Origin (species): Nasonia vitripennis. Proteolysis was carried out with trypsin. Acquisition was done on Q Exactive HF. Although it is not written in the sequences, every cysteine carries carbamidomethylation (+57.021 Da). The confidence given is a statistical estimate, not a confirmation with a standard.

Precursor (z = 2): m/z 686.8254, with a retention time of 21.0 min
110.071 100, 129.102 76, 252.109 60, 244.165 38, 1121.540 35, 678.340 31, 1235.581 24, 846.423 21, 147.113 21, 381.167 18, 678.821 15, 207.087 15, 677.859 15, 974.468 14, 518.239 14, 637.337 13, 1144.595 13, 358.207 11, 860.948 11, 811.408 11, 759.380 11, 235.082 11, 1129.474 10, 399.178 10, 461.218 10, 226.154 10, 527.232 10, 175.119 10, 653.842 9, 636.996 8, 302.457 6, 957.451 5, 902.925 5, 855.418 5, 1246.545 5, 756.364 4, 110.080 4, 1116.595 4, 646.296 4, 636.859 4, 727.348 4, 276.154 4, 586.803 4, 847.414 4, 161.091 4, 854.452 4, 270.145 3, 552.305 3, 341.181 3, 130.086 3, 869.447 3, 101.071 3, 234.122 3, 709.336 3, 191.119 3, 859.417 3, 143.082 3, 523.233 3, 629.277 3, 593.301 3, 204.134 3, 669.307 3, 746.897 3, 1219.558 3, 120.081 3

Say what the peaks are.
101.071 [Q immonium] | 110.071 [H immonium] | 120.081 [F immonium] | 129.102 [y1-18] | 130.086 [y1-17] | 147.113 [y1] | 226.154 [y2-18] | 235.082 [b2-17] | 244.165 [y2] | 252.109 [b2] | 341.181 [y3-17] | 358.207 [y3] | 381.167 [b3-18] | 399.178 [b3] | 518.239 [y4] | 527.232 [b4] | 629.277 [y5-17] | 646.296 [y5] | 709.336 [b6-18] | 727.348 [b6] | 759.380 [y6] | 846.423 [y7] | 855.418 [b7] | 957.451 [y8-17] | 974.468 [y8] | 1121.540 [y9] | 1129.474 [b9] | 1235.581 [y10]

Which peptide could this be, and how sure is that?
HNFQSLQCNPK (secure)

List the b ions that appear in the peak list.
b2, b3, b4, b6, b7 and b9.